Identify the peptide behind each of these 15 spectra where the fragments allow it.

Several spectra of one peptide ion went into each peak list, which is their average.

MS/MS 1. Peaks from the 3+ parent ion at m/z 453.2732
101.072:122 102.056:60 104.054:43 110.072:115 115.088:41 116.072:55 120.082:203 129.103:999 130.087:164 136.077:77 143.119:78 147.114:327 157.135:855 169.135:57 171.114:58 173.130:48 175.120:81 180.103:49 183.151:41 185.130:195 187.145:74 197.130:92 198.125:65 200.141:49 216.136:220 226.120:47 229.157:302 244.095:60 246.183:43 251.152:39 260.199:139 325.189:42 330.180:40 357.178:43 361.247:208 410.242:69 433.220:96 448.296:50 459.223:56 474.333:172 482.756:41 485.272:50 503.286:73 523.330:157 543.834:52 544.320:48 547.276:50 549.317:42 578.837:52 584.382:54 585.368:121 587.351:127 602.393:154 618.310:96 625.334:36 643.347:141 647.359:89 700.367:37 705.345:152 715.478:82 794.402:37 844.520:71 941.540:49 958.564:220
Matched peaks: 129.103 y1-H2O | 157.135 a2 | 147.114 y1 | 229.157 y4-NH3 2+ | 216.136 internal SK | 958.564 y8 | 361.247 y3 | 185.130 b2 | 474.333 y4 | 130.087 y1-NH3 | 602.393 y5 | 643.347 b6 | 260.199 y2 | 587.351 y10 2+ | 101.072 imm. Q | 585.368 y5-NH3 | 715.478 y6 | 844.520 y7 | 198.125 internal SK-H2O | 102.056 imm. E | 244.095 internal NE | 459.223 internal SKNE | 584.382 y5-H2O | 578.837 y10-NH3 2+ | 543.834 y9 2+ | 485.272 internal KNEL | 941.540 y8-NH3 | 357.178 internal NEL | 330.180 internal SKN | 625.334 b6-H2O
Sequences that fit:
  ALSKNELQITLK, confident, 99%
Modified residues: none | Molecular formula: C60H108N16O19

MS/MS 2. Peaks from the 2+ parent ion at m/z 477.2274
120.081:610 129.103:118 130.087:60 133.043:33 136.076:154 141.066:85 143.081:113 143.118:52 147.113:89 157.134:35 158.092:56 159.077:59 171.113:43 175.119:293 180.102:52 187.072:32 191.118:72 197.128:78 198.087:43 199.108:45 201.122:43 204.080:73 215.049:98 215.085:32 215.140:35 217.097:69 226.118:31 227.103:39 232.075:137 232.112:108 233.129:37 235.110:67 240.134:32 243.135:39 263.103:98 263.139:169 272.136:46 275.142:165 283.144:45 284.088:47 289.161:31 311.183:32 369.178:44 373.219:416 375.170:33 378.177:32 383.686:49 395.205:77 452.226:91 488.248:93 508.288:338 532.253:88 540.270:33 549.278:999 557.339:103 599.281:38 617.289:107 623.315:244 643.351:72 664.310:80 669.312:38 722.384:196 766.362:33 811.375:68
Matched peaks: 549.278 y4 | 120.081 imm. F | 175.119 y1 | 275.142 y4 2+ | 136.076 imm. Y | 143.081 b2 | 263.103 internal FD | 452.226 y3 | 532.253 y4-NH3 | 664.310 y5 | 811.375 y6 | 235.110 internal FD-CO | 158.092 y1-NH3 | 272.136 b3-H2O | 375.170 internal PYN | 289.161 y2
Sequences that fit:
  AAFDPYNR, confident, 99%
Modified residues: none | Molecular formula: C43H60N12O13

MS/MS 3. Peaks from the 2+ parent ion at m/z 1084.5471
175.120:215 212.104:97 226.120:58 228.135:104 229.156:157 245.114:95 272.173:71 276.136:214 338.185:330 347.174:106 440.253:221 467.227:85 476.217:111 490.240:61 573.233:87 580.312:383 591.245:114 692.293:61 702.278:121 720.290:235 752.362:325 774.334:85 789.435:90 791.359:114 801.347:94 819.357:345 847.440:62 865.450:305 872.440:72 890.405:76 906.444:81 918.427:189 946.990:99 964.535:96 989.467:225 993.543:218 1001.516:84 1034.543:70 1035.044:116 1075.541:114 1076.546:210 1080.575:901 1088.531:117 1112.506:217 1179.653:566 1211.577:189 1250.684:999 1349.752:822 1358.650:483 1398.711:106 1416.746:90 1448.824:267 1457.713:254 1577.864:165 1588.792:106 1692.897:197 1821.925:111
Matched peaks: 1250.684 y11 | 1080.575 y9 | 1349.752 y12 | 1179.653 y10 | 580.312 y4 | 819.357 b8 | 338.185 y2 | 752.362 y6 | 865.450 y7 | 1448.824 y13 | 720.290 b7 | 989.467 b10 | 993.543 y8 | 175.120 y1 | 276.136 b3 | 1692.897 y15 | 918.427 b9 | 1577.864 y14 | 702.278 b7-H2O | 1088.531 b11 | 791.359 a8 | 591.245 b6 | 1075.541 parent-H2O 2+ | 476.217 b5 | 1821.925 y16 | 347.174 b4 | 1588.792 b16 | 946.990 y17 2+ | 801.347 b8-H2O | 789.435 y14 2+ | 1416.746 b14 | 573.233 b6-H2O | 467.227 y3 | 847.440 y7-H2O | 692.293 a7
Sequences that fit:
  AGFAEDEVVAVSKLGDIEYR, confident, 99%
Modified residues: none | Molecular formula: C96H150N24O33

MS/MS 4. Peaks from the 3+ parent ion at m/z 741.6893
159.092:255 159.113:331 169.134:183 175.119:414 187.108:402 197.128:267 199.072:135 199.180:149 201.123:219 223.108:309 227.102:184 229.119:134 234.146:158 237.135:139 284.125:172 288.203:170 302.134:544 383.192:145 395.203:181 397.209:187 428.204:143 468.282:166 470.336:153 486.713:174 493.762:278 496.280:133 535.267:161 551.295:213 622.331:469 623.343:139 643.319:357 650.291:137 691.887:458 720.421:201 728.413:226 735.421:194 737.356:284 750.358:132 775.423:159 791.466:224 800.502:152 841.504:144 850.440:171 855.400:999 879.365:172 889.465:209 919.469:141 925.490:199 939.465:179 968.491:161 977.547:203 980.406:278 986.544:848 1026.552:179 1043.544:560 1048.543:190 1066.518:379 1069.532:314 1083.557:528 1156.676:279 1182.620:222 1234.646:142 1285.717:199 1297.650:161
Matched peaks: 622.331 b12 2+ | 175.119 y1 | 980.406 y9 | 728.413 b8 | 879.365 y8 | 535.267 y5 | 841.504 b9 | 650.291 y6
Sequences that fit:
  AGFKPAGVLC[Carbamidomethyl]ELTNDDGTMAR, probable, 90%
Modified residues: carbamidomethylation on C10 | Molecular formula: C93H151N27O32S2 | Protein's organism: Escherichia coli

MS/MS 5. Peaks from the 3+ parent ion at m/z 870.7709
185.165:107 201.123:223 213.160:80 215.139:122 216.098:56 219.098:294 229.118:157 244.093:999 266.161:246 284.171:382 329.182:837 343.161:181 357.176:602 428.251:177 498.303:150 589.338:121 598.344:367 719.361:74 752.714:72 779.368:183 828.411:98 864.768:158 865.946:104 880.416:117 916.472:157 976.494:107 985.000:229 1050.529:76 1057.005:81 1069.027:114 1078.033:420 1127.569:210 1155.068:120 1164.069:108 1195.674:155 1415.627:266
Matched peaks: 244.093 b3 | 329.182 a4 | 357.176 b4 | 1078.033 y19 2+ | 284.171 y2 | 598.344 y10 2+ | 1415.627 b14 | 266.161 y2-H2O | 985.000 y17 2+ | 201.123 internal DI-CO | 1127.569 y20 2+ | 779.368 b8 | 864.768 parent-H2O 3+ | 229.118 internal DI | 916.472 y16 2+ | 1195.674 y10 | 498.303 y4 | 215.139 internal IT | 589.338 y10-H2O 2+ | 1155.068 b22-H2O 2+ | 880.416 b9 | 1069.027 y19-H2O 2+ | 1164.069 b22 2+ | 185.165 internal IV-CO | 976.494 y17-NH3 2+ | 865.946 y15 2+ | 1057.005 b20 2+ | 213.160 internal IV | 216.098 a3
Sequences that fit:
  AGDIVGEHTAMFADIGERLEITHK, probable, 90%
Modified residues: none | Molecular formula: C113H180N32O37S | Protein's organism: Escherichia coli

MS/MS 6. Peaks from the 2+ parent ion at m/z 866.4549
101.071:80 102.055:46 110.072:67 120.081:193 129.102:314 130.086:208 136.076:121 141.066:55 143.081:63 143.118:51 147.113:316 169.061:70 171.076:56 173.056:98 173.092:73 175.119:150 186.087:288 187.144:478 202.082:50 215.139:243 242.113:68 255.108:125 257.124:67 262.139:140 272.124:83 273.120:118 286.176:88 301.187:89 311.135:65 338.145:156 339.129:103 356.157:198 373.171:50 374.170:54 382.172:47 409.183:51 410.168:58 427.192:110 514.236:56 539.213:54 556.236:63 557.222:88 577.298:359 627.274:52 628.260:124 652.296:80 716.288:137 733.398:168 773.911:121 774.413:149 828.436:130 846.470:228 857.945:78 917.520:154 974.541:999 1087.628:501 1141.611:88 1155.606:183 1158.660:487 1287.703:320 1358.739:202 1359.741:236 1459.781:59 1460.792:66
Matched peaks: 974.541 y9 | 1087.628 y10 | 1158.660 y11 | 577.298 y5 | 1287.703 y12 | 147.113 y1 | 129.102 y1-H2O | 186.087 b2 | 1359.741 y13 M+1 | 130.086 y1-NH3 | 1358.739 y13 | 356.157 b4-H2O | 120.081 imm. F | 1155.606 b12 | 733.398 y6 | 917.520 y8 | 774.413 y15 2+ M+1 | 262.139 y2 | 255.108 b3-H2O | 628.260 b7-NH3 | 773.911 y15 2+ | 273.120 b3 | 427.192 b5-H2O | 557.222 b6-NH3 | 272.124 internal AEA | 857.945 parent-NH3 2+ | 173.092 internal TA | 169.061 b2-NH3 | 1460.792 y14 M+1 | 556.236 b6-H2O | 1459.781 y14 | 374.170 b4 | 627.274 b7-H2O | 373.171 internal TAEA | 202.082 internal NS | 102.055 imm. E
Sequences that fit:
  ANSTAEALGALRPAFDK, confident, 99%
Modified residues: none | Molecular formula: C75H122N22O25 | Protein's organism: Escherichia coli

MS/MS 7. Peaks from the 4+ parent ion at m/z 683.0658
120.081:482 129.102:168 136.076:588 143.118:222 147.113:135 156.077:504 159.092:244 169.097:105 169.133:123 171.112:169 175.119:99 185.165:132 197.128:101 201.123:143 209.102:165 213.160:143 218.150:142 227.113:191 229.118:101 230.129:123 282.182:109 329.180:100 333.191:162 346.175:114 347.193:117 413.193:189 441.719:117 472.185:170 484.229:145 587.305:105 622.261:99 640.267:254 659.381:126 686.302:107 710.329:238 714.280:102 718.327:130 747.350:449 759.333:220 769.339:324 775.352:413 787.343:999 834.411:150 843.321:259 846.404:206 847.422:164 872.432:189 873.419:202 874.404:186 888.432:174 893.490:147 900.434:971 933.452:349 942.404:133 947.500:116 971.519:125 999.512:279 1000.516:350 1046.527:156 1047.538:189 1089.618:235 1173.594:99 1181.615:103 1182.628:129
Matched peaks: 787.343 b8 | 900.434 b9 | 136.076 imm. Y | 156.077 y1 | 120.081 imm. F | 775.352 y7 | 640.267 b7 | 159.092 imm. W | 143.118 internal IG-CO | 759.333 a8 | 227.113 y2 | 413.193 y3 | 872.432 a9 | 888.432 y8 | 472.185 internal PAGMD | 171.112 internal IG | 209.102 b2 | 484.229 y4 | 213.160 internal VI | 201.123 internal EV-CO | 185.165 internal VI-CO | 718.327 y6 | 282.182 internal IPA | 686.302 b14 2+ | 169.097 internal PA | 229.118 internal EV | 622.261 b7-H2O
Sequences that fit:
  AHEGSTGFIPAGMDGNAEVIGAYAWAH, probable, 90%
Modified residues: none | Molecular formula: C121H173N33O38S | Protein's organism: Escherichia coli

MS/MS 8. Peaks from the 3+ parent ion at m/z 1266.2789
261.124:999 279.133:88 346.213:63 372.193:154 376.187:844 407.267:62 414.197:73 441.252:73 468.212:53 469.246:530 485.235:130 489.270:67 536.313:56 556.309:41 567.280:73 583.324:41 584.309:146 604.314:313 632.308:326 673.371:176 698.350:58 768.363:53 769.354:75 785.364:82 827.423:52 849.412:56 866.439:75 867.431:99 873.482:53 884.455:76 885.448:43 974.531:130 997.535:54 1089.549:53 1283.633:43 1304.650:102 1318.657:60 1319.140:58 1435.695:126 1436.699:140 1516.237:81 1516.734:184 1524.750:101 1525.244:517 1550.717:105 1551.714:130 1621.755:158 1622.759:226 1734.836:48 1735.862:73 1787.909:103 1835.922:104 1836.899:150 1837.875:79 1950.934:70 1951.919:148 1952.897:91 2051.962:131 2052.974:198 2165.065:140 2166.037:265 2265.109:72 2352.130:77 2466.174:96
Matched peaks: 1525.244 y28 2+ | 2166.037 y19 M+1 | 1622.759 b31-NH3 2+ | 2052.974 y18 M+1 | 1516.734 y28-H2O 2+ M+1 | 673.371 y5 | 1621.755 y14 | 1836.899 y16 M+1 | 1951.919 y17 M+1 | 2165.065 y19 | 1436.699 y12 M+1 | 2051.962 y18 | 1551.714 y13 M+1 | 974.531 y8 | 1435.695 y12 | 1550.717 y13 | 1835.922 y16 | 1304.650 y11 | 2466.174 y22 | 1952.897 y17 M+2 | 1516.237 y28-H2O 2+ | 1837.875 y16 M+2 | 414.197 internal NIAD | 1735.862 y15 M+1 | 1950.934 y17 | 407.267 y3 | 1318.657 y24 2+ | 1319.140 y24 2+ M+1 | 536.313 y4 | 873.482 y7 | 1089.549 y9 | 1734.836 y15
Sequences that fit:
  AFQASN[Deamidated]KNIADAVN[Deamidated]SVLTDTIADMSQDTSIHEFIK, likely, 70%
  AFQASNKN[Deamidated]IADAVN[Deamidated]SVLTDTIADMSQDTSIHEFIK, unlikely, 15%
  AFQASN[Deamidated]KN[Deamidated]IADAVNSVLTDTIADMSQDTSIHEFIK, unlikely, 10%
Protein's organism: Escherichia coli

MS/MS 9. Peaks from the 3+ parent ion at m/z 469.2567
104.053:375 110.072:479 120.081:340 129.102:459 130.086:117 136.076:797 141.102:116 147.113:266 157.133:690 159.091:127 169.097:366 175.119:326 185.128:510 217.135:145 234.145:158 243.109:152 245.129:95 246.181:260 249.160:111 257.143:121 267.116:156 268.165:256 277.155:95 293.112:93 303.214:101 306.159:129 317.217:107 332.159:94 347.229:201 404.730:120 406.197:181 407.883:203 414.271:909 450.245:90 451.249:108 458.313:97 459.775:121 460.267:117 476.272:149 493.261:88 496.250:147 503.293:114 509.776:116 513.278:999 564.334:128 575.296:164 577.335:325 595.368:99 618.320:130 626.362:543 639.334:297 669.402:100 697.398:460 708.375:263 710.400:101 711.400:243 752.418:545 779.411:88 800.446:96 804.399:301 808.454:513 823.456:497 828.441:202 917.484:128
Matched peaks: 157.133 a2 | 185.128 b2 | 110.072 imm. H | 104.053 imm. M | 175.119 y1 | 407.883 y10 3+ | 406.197 b7 2+ | 595.368 y5 | 458.313 y4 | 493.261 y8 2+
Sequences that fit:
  AIHVMC[Carbamidomethyl]VHLGLR, likely, 80%

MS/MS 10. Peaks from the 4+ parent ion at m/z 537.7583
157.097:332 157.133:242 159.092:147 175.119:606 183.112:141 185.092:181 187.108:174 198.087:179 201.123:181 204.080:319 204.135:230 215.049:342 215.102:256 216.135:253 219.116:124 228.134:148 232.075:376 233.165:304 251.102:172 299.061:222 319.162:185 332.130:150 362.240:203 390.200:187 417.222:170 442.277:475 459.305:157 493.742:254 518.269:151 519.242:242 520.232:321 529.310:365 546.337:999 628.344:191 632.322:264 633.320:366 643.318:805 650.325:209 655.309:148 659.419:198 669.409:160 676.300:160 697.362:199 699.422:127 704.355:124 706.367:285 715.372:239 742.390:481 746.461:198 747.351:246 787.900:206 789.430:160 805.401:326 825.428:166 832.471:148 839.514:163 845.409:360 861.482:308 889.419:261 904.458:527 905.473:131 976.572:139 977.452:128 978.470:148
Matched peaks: 232.075 b2 | 845.409 y14 2+ | 204.080 a2 | 706.367 y12 2+ | 787.900 y13 2+ | 362.240 y3 | 697.362 y12-H2O 2+ | 839.514 y8 | 976.572 y9
Sequences that fit:
  AC[Carbamidomethyl]GAVDYFC[Carbamidomethyl]QHGHGLISKK, probable, 90%
Modified residues: carbamidomethylation on C2 and carbamidomethylation on C9 | Molecular formula: C93H142N28O27S2 | Protein's organism: Escherichia coli

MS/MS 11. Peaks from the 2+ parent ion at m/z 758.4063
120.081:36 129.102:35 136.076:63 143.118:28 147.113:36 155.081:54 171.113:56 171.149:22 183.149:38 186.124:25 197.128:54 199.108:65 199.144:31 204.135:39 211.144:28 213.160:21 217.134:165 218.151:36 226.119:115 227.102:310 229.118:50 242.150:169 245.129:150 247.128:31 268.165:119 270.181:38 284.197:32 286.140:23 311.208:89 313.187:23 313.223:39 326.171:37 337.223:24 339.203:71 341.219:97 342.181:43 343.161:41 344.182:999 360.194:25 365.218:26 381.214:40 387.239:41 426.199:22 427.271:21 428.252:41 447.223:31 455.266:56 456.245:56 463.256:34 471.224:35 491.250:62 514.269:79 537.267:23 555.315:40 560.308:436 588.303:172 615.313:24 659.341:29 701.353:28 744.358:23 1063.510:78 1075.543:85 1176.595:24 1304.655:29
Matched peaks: 588.303 y11 2+ | 242.150 b3 | 341.219 b4 | 313.223 a4 | 204.135 y2 | 120.081 imm. F | 147.113 y1 | 129.102 y1-H2O | 186.124 y2-H2O | 537.267 y5
Sequences that fit:
  AAVVVPDN[Deamidated]VLFEGGK, probable, 90%
Modified residues: deamidation on N8 | Molecular formula: C69H110N16O22 | Protein's organism: Escherichia coli

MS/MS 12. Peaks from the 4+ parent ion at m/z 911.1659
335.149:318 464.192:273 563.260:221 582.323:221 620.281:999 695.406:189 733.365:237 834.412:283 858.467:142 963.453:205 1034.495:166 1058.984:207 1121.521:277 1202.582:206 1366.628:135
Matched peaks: 620.281 y5 | 335.149 y2 | 834.412 y7 | 1121.521 y10 | 464.192 y3 | 733.365 y6 | 563.260 y4 | 582.323 internal PGKDAI | 1058.984 y19 2+ | 1202.582 b11 | 963.453 y8 | 1034.495 y9
Sequences that fit:
  AFC[Carbamidomethyl]EPGKDAILYC[Carbamidomethyl]PPTYGMYSVSAETIGVEC[Carbamidomethyl]R, probable, 90%
Modified residues: carbamidomethylation on C3, carbamidomethylation on C13 and carbamidomethylation on C31 | Molecular formula: C159H241N39O51S4 | Protein's organism: Escherichia coli

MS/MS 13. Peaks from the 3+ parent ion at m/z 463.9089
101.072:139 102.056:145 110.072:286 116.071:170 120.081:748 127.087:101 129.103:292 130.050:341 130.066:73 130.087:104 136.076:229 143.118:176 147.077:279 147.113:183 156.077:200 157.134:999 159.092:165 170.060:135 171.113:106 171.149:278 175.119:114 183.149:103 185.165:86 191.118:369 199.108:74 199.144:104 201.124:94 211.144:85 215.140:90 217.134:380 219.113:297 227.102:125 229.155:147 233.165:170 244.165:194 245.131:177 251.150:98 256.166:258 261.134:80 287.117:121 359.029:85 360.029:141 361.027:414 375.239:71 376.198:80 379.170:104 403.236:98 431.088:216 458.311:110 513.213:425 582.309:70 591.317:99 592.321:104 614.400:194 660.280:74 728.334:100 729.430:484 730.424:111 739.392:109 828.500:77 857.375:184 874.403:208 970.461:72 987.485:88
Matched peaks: 157.134 a2 | 120.081 imm. F | 130.050 y1-NH3 | 147.077 y1 | 256.166 b3 | 874.403 y7 | 857.375 y7-NH3 | 102.056 imm. E | 101.072 imm. Q | 403.236 b4 | 987.485 y8 | 970.461 y8-NH3 | 375.239 a4
Sequences that fit:
  ALAFIAERENQQ, probable, 90%
Modified residues: none | Molecular formula: C60H96N18O20

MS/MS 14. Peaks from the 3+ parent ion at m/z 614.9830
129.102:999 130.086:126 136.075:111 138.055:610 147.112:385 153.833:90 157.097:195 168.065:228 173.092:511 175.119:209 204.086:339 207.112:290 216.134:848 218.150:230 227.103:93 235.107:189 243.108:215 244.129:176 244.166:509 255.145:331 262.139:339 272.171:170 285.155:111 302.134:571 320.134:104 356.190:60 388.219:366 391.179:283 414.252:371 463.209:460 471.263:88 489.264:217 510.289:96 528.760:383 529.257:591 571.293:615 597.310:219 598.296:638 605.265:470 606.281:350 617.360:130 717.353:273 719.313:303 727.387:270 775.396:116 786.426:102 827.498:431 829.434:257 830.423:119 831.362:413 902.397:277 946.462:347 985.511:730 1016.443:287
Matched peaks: 129.102 y1-H2O | 605.265 b5 | 827.498 y8 | 831.362 b7 | 147.112 y1 | 414.252 y8 2+ | 388.219 y4 | 1016.443 b9 | 902.397 b8 | 489.264 y5 | 617.360 y6 | 130.086 y1-NH3
Sequences that fit:
  AFRDDPEANPLKTPSGK, confident, 99%
Modified residues: none | Molecular formula: C80H127N23O27 | Protein's organism: Escherichia coli

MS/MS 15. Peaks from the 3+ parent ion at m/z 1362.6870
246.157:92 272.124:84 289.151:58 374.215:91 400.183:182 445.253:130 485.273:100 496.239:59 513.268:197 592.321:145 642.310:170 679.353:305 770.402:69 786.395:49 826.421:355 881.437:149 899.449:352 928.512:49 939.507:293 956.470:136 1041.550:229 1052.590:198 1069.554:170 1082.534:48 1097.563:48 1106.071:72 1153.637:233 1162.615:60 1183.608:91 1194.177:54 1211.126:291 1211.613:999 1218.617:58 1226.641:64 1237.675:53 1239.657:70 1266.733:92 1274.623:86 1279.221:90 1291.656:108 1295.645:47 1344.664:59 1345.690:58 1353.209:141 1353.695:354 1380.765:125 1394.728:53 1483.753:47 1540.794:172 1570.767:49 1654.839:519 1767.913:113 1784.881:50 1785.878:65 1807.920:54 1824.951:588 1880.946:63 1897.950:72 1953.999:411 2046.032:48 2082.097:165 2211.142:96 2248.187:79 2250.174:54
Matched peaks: 1353.695 b24 2+ M+1 | 899.449 b8 | 1041.550 a10 | 513.268 b5 | 400.183 b4 | 1069.554 b10 | 642.310 b6 | 881.437 b8-H2O | 1353.209 b24 2+ | 956.470 b9 | 445.253 y4-H2O | 485.273 a5 | 1183.608 b11 | 272.124 b3 | 1897.950 b17 | 770.402 b7 | 1785.878 b16 M+1 | 1880.946 b17-NH3 | 496.239 b5-NH3 | 1344.664 b24-NH3 2+ | 1807.920 y17 | 1784.881 b16 | 1570.767 b14
Sequences that fit:
  AAEQLEKEGINC[Carbamidomethyl]NLTLLFSFAQARAC[Carbamidomethyl]AEAGVFLISPF, probable, 90%
Modified residues: carbamidomethylation on C12 and carbamidomethylation on C26 | Molecular formula: C183H285N47O55S2 | Protein's organism: Escherichia coli

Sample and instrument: The sample originates from Escherichia coli. Acquired with HCD fragmentation.